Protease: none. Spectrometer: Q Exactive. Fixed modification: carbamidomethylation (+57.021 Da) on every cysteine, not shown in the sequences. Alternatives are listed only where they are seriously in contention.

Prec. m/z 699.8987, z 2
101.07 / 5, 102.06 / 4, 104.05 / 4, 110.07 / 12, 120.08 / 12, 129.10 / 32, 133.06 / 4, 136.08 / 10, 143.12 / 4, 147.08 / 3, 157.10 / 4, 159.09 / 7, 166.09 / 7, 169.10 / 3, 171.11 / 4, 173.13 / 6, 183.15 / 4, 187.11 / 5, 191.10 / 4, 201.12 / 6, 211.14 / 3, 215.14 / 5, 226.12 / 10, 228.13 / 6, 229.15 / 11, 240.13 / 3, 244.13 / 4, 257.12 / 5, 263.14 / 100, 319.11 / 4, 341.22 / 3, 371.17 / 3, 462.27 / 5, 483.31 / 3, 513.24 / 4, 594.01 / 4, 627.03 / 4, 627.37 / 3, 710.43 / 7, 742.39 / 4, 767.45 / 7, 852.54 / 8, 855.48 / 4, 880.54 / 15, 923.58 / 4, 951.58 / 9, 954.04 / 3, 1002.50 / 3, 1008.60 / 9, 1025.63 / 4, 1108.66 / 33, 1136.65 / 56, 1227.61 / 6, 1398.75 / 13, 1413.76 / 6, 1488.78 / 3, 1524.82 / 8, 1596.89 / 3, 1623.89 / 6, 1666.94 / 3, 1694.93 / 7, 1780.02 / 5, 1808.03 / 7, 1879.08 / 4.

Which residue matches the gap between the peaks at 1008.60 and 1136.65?
Delta = 128.05; match: glutamine (Q) (residue mass 128.06).

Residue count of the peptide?
14 residues in total.

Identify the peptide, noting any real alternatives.
GVAVRVQGIAGQPF (confidence 99%)

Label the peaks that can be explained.
263.14 y2+, 1136.65 b12+, 1108.66 a12+, 129.10 a2+, 880.54 b9+, 120.08 imm F, 226.12 int. QP, 951.58 b10+, 1008.60 b11+, 852.54 a9+, 767.45 b8+, 166.09 y1+, 710.43 b7+, 228.13 b3+, 101.07 imm Q, 257.12 int. AGQ, 171.11 int. VA, 157.10 b2+, 143.12 int. VA-CO, 923.58 a10+, 483.31 b5+

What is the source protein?
Cingulin (Cgn, P59242), residues 46 to 59.

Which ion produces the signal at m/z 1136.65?
The m/z 1136.65 peak is b12+, meaning the first 12 residues (GVAVRVQGIAGQ), charge 1+.

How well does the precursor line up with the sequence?
The theoretical m/z is 699.8962, which gives an error of +3.5 ppm.

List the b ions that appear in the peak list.
b2, b3, b5, b7, b8, b9, b10, b11 and b12.